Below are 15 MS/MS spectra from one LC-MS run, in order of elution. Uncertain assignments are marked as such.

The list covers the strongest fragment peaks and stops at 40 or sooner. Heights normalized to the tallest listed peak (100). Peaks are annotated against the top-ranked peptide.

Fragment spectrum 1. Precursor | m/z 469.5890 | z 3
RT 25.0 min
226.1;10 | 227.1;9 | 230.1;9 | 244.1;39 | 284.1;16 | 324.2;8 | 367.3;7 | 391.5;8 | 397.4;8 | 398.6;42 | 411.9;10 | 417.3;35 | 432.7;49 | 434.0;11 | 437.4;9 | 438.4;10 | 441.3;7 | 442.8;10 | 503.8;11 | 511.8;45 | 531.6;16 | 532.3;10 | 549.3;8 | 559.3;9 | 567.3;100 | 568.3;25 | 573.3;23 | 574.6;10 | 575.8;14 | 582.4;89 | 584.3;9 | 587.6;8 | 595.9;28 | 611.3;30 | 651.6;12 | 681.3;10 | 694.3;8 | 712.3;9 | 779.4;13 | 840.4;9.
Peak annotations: 244.1 (y2), 567.3 (y5), 284.1 (y5++), 398.6 (y7++), 511.8 (y9++), 575.8 (y10++), 417.3 (y11+++), 611.3 (b5), 712.3 (b6), 840.4 (b7), 582.4 (b10++), 226.1 (y2-H2O), 549.3 (y5-H2O), 367.3 (b3-H2O), 694.3 (b6-H2O), 573.3 (b10-H2O++), 568.3 (y5 iso1)
Possible identities:
1. [Formyl]-EVKPETKPPEPK, highly likely, 85%
Intensity explained: 64%; Protein's organism: Mus musculus

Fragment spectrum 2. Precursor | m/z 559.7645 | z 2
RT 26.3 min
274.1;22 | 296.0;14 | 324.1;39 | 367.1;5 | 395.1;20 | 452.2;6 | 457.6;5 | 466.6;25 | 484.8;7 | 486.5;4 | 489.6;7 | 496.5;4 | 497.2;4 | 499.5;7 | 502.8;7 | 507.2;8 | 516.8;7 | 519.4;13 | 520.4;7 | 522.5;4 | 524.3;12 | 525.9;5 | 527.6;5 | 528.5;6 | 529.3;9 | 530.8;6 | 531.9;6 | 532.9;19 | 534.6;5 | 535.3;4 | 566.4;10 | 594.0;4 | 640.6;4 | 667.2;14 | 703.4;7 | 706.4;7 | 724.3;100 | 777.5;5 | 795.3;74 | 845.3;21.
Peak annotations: 274.1 (y2), 566.4 (y4), 667.2 (y5), 724.3 (y6), 795.3 (y7), 466.6 (y8++), 324.1 (b3), 395.1 (b4), 452.2 (b5), 845.3 (b8), 706.4 (y6-H2O), 535.3 (b6-H2O), 296.0 (a3), 367.1 (a4)
Possible identities:
1. [Formyl]-SAHAGTYEVR, more likely than not, 80%
2. S[Formyl]AHAGTYEVR, less likely, 5%

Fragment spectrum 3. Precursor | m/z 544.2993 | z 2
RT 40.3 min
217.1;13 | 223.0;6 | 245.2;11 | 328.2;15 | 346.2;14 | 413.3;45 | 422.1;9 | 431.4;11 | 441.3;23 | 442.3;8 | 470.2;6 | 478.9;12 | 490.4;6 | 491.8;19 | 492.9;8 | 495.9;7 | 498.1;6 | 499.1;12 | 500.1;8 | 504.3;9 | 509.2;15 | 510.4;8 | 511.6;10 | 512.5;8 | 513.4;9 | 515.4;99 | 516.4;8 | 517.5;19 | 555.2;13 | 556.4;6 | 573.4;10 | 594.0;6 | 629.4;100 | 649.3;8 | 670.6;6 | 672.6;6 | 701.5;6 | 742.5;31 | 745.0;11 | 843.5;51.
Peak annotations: 515.4 (y4), 629.4 (y5), 742.5 (y6), 843.5 (y7), 478.9 (y8++), 245.2 (b2), 346.2 (b3), 573.4 (b5), 670.6 (b6), 413.3 (y7-H2O++), 328.2 (b3-H2O), 441.3 (b4-H2O), 217.1 (a2), 431.4 (a4), 442.3 (b4-H2O iso1), 516.4 (y4 iso1)
Possible identities:
1. MLTINPSK[Formyl]R, more likely than not, 65%
2. MLTINPS[Formyl]KR, less likely, 20%

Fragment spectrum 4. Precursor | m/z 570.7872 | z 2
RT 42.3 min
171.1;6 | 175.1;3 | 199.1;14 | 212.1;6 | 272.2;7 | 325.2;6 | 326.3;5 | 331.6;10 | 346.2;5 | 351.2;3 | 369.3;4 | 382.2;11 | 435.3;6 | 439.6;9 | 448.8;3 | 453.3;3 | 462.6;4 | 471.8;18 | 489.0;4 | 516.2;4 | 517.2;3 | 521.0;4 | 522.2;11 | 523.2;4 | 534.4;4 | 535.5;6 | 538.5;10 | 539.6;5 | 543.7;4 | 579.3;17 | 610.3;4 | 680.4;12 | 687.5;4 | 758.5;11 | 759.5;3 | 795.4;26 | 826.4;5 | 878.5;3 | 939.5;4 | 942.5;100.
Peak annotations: 175.1 (y1), 272.2 (y2), 435.3 (y3), 522.2 (y4), 579.3 (y5), 680.4 (y6), 795.4 (y7), 942.5 (y8), 471.8 (y8++), 199.1 (b2), 346.2 (b3), 331.6 (y6-H2O++), 171.1 (a2), 534.4 (a5), 523.2 (y4 iso1)
Possible identities:
1. VVFS[Formyl]TGSYPR, highly likely, 90%
Intensity explained: 65%

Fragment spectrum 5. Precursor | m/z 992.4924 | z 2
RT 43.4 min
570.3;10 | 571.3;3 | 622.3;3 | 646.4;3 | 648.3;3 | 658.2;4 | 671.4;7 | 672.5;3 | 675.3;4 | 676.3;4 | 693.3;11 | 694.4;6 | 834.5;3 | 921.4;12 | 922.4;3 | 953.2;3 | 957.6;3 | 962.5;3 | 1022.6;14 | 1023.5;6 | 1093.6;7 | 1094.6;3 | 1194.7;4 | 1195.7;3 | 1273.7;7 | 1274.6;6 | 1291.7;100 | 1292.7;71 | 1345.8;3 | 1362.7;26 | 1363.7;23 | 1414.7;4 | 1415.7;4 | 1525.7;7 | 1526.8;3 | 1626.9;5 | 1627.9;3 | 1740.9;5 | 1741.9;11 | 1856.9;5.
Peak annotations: 570.3 (y5), 671.4 (y6), 834.5 (y7), 921.4 (y8), 1022.6 (y9), 1093.6 (y10), 1194.7 (y11), 1291.7 (y12), 646.4 (y12++), 1362.7 (y13), 1525.7 (y14), 1626.9 (y15), 1741.9 (y16), 622.3 (b5), 693.3 (b6), 962.5 (b9), 1414.7 (b13), 1273.7 (y12-H2O), 1345.8 (y13-NH3), 675.3 (b6-H2O), 676.3 (b6-NH3), 571.3 (y5 iso1), 672.5 (y6 iso1), 694.4 (b6 iso1), 922.4 (y8 iso1), 1023.5 (y9 iso1), 1094.6 (y10 iso1), 1195.7 (y11 iso1), 1292.7 (y12 iso1), 1363.7 (y13 iso1), 1415.7 (b13 iso1), 1526.8 (y14 iso1), 1627.9 (y15 iso1)
Possible identities:
1. KNN[Deamidated]TYAPTATSYTPNLAR, about even, 50%
2. KN[Deamidated]NTYAPTATSYTPNLAR, about even, 45%
Protein's organism: Mus musculus

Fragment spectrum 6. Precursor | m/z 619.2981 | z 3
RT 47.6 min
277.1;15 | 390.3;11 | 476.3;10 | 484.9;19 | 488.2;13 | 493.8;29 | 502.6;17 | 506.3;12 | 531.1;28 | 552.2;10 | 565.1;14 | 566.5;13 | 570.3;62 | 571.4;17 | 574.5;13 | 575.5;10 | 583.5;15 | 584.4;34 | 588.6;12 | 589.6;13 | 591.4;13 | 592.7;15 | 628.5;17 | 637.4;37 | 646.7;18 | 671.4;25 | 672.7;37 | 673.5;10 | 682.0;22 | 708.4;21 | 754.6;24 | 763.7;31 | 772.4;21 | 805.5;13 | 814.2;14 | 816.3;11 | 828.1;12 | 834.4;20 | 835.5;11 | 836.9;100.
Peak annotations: 570.3 (y5), 671.4 (y6), 646.7 (y12++), 682.0 (y13++), 763.7 (y14++), 814.2 (y15++), 565.1 (b5), 637.4 (y12-H2O++), 584.4 (b11-H2O++), 834.4 (y7 or b8), 571.4 (y5 iso1)
Possible identities:
1. NN[Deamidated]TYAPTATSYTPNLAR, about even, 45%
2. N[Deamidated]NTYAPTATSYTPNLAR, less likely, 35%

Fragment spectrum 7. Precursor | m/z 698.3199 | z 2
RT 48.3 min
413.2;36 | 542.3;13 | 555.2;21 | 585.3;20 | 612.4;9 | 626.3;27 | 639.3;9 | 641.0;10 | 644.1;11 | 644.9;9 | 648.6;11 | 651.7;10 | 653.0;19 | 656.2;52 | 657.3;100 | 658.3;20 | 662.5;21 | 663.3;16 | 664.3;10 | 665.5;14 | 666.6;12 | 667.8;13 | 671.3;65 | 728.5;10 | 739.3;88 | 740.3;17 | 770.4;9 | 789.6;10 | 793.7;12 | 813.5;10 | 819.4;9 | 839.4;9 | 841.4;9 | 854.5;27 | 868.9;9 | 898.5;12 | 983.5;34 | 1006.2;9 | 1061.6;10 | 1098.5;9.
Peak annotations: 555.2 (y4), 626.3 (y5), 739.3 (y6), 854.5 (y7), 983.5 (y8), 1098.5 (y9), 413.2 (b3), 542.3 (b4), 657.3 (b5), 770.4 (b6), 841.4 (b7), 898.5 (b8), 1061.6 (b9), 639.3 (b5-H2O), 658.3 (b5 iso1), 740.3 (y6 iso1)
Possible identities:
1. [Formyl]-RLDEDLAGYC[Carbamidomethyl]R, more likely than not, 70%

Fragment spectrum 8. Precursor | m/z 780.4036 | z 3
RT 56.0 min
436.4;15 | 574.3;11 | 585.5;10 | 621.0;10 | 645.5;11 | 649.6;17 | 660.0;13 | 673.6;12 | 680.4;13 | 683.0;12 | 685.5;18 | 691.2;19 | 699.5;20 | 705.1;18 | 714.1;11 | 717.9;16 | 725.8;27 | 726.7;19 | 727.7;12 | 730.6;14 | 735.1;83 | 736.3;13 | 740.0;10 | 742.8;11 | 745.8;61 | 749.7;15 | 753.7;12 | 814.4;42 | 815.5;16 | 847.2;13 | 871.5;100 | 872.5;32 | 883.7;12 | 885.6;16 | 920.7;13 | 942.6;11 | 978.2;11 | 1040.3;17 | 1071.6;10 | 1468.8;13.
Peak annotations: 574.3 (y4), 673.6 (y5), 871.5 (y7), 436.4 (y7++), 942.6 (y8), 699.5 (b13++), 1468.8 (b14), 735.1 (b14++), 883.7 (b17++), 872.5 (y7 iso1)
Possible identities:
1. SQLGDRLNVEVDAAPTVD[Carbamidomethyl]LNR, less likely, 30%

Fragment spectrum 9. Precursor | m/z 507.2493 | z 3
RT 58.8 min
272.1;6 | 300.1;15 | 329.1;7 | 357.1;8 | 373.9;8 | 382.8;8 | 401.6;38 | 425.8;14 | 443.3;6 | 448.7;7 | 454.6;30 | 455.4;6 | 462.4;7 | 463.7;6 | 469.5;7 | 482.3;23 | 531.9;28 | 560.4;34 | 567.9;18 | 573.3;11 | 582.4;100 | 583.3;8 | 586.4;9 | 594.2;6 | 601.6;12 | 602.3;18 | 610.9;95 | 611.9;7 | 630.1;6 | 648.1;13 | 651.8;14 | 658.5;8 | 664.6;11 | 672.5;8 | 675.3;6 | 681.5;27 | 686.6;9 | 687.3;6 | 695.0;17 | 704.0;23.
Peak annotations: 602.3 (y5), 425.8 (y7++), 560.4 (y9++), 610.9 (y10++), 704.0 (y11++), 300.1 (b2), 687.3 (b11++), 695.0 (y11-H2O++), 272.1 (a2)
Possible identities:
1. IWTPD[Carbamidomethyl]TFFHNGK, about even, 40%
2. [Carbamidomethyl]-IWTPDTFFHNGK, less likely, 25%

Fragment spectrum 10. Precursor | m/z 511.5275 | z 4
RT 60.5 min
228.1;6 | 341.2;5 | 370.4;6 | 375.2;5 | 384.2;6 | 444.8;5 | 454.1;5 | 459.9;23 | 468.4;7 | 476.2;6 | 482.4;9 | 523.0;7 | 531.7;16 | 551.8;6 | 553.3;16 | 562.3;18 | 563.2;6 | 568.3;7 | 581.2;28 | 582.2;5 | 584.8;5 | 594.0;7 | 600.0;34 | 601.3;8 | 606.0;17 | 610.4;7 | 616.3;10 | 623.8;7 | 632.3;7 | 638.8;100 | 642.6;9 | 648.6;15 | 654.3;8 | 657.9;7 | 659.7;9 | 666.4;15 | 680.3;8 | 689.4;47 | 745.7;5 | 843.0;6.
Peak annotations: 531.7 (y8++), 581.2 (y9++), 638.8 (y10++), 689.4 (y11++), 459.9 (y11+++), 606.0 (y15+++), 228.1 (b2), 341.2 (b3), 553.3 (b5), 666.4 (b6), 648.6 (b12++), 616.3 (y4-NH3), 600.0 (y15-H2O+++), 482.4 (b9-H2O++)
Possible identities:
1. VKIPDLTDVNSIDK[Carbamidomethyl]WSR, about even, 40%
2. VKIPDLTDVNSID[Carbamidomethyl]KWSR, less likely, 30%

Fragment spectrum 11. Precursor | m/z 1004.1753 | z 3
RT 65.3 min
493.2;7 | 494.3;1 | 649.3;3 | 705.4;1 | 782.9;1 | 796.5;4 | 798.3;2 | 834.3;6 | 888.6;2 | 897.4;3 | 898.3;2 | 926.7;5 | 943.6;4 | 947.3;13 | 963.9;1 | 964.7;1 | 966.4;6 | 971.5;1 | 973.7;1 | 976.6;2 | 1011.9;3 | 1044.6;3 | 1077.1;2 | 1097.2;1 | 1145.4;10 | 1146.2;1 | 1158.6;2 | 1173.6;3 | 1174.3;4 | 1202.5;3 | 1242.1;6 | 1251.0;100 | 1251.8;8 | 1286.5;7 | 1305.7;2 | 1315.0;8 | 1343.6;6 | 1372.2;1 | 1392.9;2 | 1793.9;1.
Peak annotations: 926.7 (y17++), 1011.9 (y19++), 1145.4 (y22++), 1173.6 (y23++), 1202.5 (y24++), 1251.0 (y25++), 834.3 (y25+++), 1286.5 (y26++), 1315.0 (y27++), 1343.6 (y28++), 947.3 (y30+++), 966.4 (y31+++), 493.2 (b8-H2O), 494.3 (b8-H2O iso1)
Possible identities:
1. GGGPGGGAPGGPGLGLGSLGEERFPVVNTAYGR, highly likely, 90%
Intensity explained: 74%

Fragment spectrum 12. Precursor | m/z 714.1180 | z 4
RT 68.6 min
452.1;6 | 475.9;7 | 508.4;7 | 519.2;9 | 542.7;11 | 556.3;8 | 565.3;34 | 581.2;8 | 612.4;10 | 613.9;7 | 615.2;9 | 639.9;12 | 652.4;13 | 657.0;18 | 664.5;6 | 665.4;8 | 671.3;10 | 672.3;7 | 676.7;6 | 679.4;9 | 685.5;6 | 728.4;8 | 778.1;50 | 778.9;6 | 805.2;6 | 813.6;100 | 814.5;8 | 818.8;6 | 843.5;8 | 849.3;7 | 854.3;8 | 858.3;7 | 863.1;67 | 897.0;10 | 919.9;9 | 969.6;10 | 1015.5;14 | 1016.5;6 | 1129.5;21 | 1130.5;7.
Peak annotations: 452.1 (y4), 581.2 (y5), 728.4 (y6), 843.5 (y7), 1015.5 (y9), 508.4 (y9++), 1129.5 (y10), 565.3 (y10++), 612.4 (b5), 657.0 (b11++), 778.1 (b13++), 519.2 (b13+++), 813.6 (b14++), 542.7 (b14+++), 863.1 (b15++), 919.9 (b16++), 652.4 (b17+++), 671.3 (b18+++), 1016.5 (y9 iso1), 1130.5 (y10 iso1)
Possible identities:
1. KQEIIKTTEQLIEAVNN[Deamidated]GDFEAYAK, highly likely, 95%
Intensity explained: 73%

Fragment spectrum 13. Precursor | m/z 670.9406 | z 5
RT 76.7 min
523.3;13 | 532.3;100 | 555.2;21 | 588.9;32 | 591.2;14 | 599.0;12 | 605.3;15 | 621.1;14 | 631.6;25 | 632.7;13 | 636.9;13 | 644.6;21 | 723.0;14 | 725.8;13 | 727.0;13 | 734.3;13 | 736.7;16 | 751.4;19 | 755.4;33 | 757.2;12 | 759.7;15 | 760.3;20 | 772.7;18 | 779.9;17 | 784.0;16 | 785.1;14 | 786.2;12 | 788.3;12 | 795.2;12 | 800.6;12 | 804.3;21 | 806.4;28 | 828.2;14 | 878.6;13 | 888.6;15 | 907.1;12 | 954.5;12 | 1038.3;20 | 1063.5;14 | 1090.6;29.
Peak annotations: 806.4 (y8), 1063.5 (y10), 532.3 (y10++), 588.9 (y11++), 621.1 (b6), 795.2 (b16++), 1038.3 (b21++)
Possible identities:
1. DFVGTTVSSVLRPGGDVSGWGVLPC[Carbamidomethyl]PVAHTQGP isolated at M+1, highly likely, 90%
Intensity explained: 29%; Protein's organism: Mus musculus

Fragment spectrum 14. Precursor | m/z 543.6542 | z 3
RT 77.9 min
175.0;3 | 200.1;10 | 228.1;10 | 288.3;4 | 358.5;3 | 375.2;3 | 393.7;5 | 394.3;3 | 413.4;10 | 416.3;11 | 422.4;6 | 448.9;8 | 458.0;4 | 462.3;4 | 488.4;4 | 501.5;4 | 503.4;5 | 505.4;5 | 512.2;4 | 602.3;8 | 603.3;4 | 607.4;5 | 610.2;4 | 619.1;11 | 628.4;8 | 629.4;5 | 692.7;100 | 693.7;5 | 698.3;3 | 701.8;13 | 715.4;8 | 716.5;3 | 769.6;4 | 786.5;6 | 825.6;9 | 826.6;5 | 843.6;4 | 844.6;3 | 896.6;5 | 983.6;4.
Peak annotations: 175.0 (y1), 288.3 (y2), 416.3 (y3), 628.4 (y5), 458.0 (y9++), 701.8 (y13++), 228.1 (b2), 375.2 (b3), 503.4 (b4), 602.3 (b5), 715.4 (b6), 501.5 (b10++), 607.4 (b12++), 896.6 (y9-H2O), 448.9 (y9-H2O++), 619.1 (y12-H2O++), 692.7 (y13-H2O++), 983.6 (b10-H2O), 200.1 (a2), 413.4 (b8-H2O++ or y8-H2O++), 825.6 (y8-H2O or b8-H2O), 716.5 (b6 iso1)
Possible identities:
1. [Carbamidomethyl]-GLFQVLAGGTVLQLR, more likely than not, 70%

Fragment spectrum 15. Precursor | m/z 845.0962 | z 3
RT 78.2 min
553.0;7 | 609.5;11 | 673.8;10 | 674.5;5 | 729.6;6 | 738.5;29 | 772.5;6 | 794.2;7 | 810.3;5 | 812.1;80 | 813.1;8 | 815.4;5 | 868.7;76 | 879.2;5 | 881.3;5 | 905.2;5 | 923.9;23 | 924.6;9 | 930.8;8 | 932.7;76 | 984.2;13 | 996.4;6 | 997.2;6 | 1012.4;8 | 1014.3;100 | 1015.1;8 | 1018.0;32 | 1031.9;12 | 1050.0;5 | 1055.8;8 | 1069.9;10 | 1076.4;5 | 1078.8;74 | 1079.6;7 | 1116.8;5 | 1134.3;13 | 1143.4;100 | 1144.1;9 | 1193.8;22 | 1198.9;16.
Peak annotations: 553.0 (y10++), 609.5 (y11++), 673.8 (y12++), 738.5 (y13++), 812.1 (y14++), 868.7 (y15++), 932.7 (y16++), 1014.3 (y17++), 1078.8 (y18++), 1143.4 (y19++), 1193.8 (y20++), 1134.3 (y19-H2O++), 923.9 (y16-H2O++ or y16-NH3++), 1069.9 (y18-H2O++ or y18-NH3++)
Possible identities:
1. FTEEYQLFEELGKGAFS[Formyl]VVRR, about even, 50%
2. FTEEYQLFEELGK[Formyl]GAFSVVRR, less likely, 35%

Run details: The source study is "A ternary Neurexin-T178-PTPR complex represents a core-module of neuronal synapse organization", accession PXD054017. Species in the dataset: Mus musculus and Rattus norvegicus. Brain or neuron membrane fractions solubilized in CL-91, affinity-purified, run briefly on SDS-PAGE, lanes cut in two sections, in-gel trypsin digest; nanoLC C18, acetic acid/acetonitrile gradient, Orbitrap Elite (CID top10) or Q Exactive HF-X (HCD top25), positive mode. Proteins were cut into peptides with trypsin. Low-resolution MS/MS; allow 0.5 m/z on fragment masses.